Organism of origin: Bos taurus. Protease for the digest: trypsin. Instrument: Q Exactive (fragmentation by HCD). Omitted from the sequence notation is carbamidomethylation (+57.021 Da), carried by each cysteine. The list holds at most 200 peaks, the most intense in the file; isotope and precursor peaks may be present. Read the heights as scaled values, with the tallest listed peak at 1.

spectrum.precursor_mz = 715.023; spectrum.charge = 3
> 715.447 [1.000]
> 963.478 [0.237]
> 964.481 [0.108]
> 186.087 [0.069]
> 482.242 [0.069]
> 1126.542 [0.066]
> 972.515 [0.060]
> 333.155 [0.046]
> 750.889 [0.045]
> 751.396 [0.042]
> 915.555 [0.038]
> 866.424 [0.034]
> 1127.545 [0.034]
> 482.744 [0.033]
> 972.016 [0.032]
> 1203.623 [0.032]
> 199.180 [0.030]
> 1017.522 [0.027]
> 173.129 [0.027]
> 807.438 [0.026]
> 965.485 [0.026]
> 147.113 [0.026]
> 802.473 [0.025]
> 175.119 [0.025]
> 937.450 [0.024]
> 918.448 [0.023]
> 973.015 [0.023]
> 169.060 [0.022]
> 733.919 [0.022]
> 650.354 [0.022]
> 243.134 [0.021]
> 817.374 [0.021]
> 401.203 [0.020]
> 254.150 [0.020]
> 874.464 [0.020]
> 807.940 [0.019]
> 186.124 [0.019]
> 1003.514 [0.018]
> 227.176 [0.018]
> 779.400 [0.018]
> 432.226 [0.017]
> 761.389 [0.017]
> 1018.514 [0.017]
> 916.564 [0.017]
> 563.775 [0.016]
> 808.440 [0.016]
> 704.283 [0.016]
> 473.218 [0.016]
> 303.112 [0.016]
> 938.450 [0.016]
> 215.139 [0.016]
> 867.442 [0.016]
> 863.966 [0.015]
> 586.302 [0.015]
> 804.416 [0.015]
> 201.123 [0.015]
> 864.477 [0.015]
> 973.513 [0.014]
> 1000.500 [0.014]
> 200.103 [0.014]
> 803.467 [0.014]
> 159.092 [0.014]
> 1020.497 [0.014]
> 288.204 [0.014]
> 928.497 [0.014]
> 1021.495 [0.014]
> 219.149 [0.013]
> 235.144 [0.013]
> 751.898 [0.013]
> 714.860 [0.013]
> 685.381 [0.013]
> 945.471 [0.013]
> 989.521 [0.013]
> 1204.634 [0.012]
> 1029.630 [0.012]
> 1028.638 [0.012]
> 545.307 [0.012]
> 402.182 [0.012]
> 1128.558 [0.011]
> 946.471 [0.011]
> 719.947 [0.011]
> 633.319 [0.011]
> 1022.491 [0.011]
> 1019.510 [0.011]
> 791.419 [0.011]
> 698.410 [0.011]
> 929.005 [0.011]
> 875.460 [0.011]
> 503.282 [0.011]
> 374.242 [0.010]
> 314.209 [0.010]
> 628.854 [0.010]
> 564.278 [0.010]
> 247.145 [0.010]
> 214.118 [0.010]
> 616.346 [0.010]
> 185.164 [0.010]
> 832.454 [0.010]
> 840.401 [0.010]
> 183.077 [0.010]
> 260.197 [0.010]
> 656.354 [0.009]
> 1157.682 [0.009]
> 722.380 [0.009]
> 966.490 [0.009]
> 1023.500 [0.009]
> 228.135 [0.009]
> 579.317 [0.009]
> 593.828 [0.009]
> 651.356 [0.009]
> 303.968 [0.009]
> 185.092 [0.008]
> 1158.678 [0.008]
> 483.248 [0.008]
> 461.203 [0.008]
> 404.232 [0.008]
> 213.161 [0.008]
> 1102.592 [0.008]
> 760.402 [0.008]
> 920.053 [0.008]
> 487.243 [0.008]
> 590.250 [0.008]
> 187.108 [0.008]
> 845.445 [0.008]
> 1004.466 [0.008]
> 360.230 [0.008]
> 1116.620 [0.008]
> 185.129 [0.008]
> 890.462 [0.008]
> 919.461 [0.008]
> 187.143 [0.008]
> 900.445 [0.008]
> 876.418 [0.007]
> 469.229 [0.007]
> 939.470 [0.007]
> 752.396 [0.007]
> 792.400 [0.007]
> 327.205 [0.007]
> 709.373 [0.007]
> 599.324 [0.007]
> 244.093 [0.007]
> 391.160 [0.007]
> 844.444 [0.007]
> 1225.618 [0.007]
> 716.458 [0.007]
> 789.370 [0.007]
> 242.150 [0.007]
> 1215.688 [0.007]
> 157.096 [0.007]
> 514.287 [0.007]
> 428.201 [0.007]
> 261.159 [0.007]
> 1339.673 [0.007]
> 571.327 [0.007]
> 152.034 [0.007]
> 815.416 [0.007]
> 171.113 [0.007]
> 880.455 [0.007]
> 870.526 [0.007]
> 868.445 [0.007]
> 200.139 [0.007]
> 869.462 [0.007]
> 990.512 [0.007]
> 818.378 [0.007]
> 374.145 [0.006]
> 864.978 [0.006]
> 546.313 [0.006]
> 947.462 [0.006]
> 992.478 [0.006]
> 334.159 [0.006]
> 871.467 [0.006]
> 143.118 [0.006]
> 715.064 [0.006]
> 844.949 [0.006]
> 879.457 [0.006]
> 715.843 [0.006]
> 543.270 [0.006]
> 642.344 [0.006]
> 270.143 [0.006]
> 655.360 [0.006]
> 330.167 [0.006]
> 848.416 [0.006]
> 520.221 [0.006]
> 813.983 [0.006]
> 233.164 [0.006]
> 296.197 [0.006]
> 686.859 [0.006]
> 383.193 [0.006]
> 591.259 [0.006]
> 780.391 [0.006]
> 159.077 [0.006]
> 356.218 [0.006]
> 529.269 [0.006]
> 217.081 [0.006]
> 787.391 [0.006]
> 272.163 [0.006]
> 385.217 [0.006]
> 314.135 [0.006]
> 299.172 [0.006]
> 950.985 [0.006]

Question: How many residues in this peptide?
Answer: Length: 19 residues.

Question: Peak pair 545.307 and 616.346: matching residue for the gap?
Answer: The interval measures 71.039 and matches alanine (A), residue mass 71.037.

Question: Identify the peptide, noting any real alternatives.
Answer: GQFVLAGMNVYPSEFENIK
ID confidence: 99%

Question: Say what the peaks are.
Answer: 147.113 y1, 157.096 PS-CO internal, 169.060 b2-NH3, 185.092 PS internal, 185.129 LA internal, 185.164 VL-CO internal, 186.087 b2, 186.124 NV-CO internal, 200.139 NI-CO internal, 213.161 VL internal, 214.118 NV internal, 217.081 SE internal, 219.149 FV-CO internal, 228.135 NI internal, 242.150 LAG internal, 244.093 EN internal, 247.145 FV internal, 260.197 y2, 303.112 GMN internal, 314.135 PSE internal, 333.155 b3, 334.159 b3 isotope, 360.230 FVL internal, 374.242 y3, 391.160 FEN internal, 402.182 GMNV internal, 404.232 a4, 432.226 b4, 461.203 PSEF internal, 482.242 y8++, 482.744 y8++ isotope, 483.248 y8++ 2nd isotope, 503.282 y4, 545.307 b5, 546.313 b5 isotope, 563.775 y9++, 564.278 y9++ isotope, 590.250 PSEFE internal, 599.324 b6-NH3, 616.346 b6, 633.319 y5-NH3, 650.354 y5, 651.356 y5 isotope, 655.360 b7-H2O, 761.389 y6-H2O, 779.400 y6, 848.416 y7-H2O, 866.424 y7, 890.462 a9, 900.445 b9-H2O, 918.448 b9, 945.471 y8-H2O, 946.471 y8-H2O isotope, 963.478 y8, 964.481 y8 isotope, 965.485 y8 2nd isotope, 966.490 y8 3rd isotope, 989.521 a10, 1000.500 b10-NH3, 1017.522 b10, 1126.542 y9, 1127.545 y9 isotope, 1128.558 y9 2nd isotope, 1225.618 y10
Likely also present: GTIEILSDVQLIK [z=2] - 159.077 b2, 272.163 b3, 401.203 b4, 514.287 b5, 802.473 y7, 915.555 y8, 928.497 b9, 1028.638 y9, 1157.682 y10